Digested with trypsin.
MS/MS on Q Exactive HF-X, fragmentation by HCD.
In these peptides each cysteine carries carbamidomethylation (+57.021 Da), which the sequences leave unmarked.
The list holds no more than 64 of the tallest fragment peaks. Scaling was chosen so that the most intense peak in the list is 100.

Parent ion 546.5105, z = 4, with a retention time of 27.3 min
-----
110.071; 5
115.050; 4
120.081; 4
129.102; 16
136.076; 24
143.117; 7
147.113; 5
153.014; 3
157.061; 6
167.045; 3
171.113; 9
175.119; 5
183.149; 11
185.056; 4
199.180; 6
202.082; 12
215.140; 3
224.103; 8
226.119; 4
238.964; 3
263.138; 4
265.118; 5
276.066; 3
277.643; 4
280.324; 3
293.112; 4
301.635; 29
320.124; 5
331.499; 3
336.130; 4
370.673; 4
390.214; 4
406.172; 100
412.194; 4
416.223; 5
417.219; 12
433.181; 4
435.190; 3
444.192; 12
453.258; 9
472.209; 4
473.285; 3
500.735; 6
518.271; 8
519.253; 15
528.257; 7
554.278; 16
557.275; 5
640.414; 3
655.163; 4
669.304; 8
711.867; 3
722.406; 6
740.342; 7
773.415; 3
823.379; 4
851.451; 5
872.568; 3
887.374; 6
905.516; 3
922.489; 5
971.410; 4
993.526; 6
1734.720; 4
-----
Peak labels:
  175.119 y1
  417.219 y5
  554.278 y6
  277.643 y6(2+)
  669.304 y7
  740.342 y8
  370.673 y8(2+)
  887.374 y9
  444.192 y9(2+)
  500.735 y10(2+)
  557.275 y11(2+)
  202.082 b2
  971.410 b8
  823.379 y9-CH4SO
  412.194 y9-CH4SO(2+)
  185.056 b2-NH3
  110.071 imm(H)
  136.076 imm(Y)
Top candidate: SNYEADKYVLIM(ox)AN(deam)HGGGAR - 99%
Modified residues: oxidation on M12 and deamidation on N14
Molecular formula: C93H143N27O32S
Calculated mass: 2182.0113 Da
Precursor mass error: +0.7 ppm
Bonds covered: 10 of 19
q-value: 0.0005
Neutral mass: 2182.013 Da
Order not shown by the fragments: S1-N2, Y3-Y8, G16-A19